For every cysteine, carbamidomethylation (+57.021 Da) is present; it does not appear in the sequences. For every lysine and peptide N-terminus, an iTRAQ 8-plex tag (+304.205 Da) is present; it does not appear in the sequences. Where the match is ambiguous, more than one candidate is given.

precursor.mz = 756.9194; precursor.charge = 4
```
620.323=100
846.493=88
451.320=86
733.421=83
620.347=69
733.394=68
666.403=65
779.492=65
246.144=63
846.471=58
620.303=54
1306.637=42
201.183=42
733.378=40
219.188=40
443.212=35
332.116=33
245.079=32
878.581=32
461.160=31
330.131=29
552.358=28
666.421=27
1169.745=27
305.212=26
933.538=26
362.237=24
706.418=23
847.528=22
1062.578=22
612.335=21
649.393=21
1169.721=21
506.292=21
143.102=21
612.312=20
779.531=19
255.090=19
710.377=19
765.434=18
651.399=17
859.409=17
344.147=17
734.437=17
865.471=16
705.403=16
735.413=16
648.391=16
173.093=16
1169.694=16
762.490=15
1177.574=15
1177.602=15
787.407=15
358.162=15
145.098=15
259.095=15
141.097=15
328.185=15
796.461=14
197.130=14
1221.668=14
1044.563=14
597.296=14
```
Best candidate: GSGNIISEDEITALVDDLVINTK
How sure: 99%
Other candidates: none close
Modified residues: only the fixed ones; Chemical formula: C117[13C]14H222N32[15N]2O46; Monoisotopic mass: 3023.6488 Da; Precursor error: -0.1 ppm; Cleavages seen: 13 of 22; Residues the ladder does not order: S2-G3, I11-V19
Labelled peaks:
305.212	cleaved tag
328.185	LVD internal
330.131	VDD internal
344.147	DDL internal
358.162	DEI internal
362.237	b1
443.212	LVDD internal
451.320	y1
506.292	b3
552.358	y2
620.323	b4
648.391	y3-H2O
649.393	y3-NH3
666.403	y3
733.421	b5
779.492	y4
846.493	b6
933.538	b7
1044.563	b8-H2O
1062.578	b8
1177.602	b9
1306.637	b10

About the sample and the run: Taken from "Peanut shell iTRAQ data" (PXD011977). The analysed material came from Arachis hypogaea. Sample conditions: run type: fraction series; material: shell; extract: high-pH reversed-phase peptide fraction; itraq channels: mixed treatment conditions. Digestion protease: trypsin. Instrument used: TripleTOF 5600.